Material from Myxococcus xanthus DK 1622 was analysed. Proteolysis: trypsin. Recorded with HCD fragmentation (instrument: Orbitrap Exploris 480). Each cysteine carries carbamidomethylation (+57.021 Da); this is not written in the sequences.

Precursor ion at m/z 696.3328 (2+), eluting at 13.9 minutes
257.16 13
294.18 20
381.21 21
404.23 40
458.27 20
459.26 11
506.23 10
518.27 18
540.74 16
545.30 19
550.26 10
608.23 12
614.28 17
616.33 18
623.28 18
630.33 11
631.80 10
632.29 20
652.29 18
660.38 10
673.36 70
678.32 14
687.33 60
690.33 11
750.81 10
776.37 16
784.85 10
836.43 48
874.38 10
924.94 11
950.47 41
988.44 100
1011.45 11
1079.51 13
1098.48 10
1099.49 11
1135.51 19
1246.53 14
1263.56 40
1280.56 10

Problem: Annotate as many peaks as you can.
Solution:
988.44	y8+
687.33	p-H2O++
1263.56	y11+
404.23	b4+
381.21	y3+
632.29	y11++
294.18	y2+
1135.51	y9+
623.28	b11++
518.27	y4+
614.28	b11-H2O++
540.74	b10-H2O++
776.37	y6+
1246.53	y11-NH3+
257.16	b3+
608.23	int. PDEEH
1011.45	b9+
1099.49	b10+ isotope
1098.48	b10+
874.38	b8+
506.23	b9++

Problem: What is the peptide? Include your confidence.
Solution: KGAFPDEEHSFK
Confidence: very high, 99%

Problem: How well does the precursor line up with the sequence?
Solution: Error in ppm: -0.5 (calculated m/z 696.3331).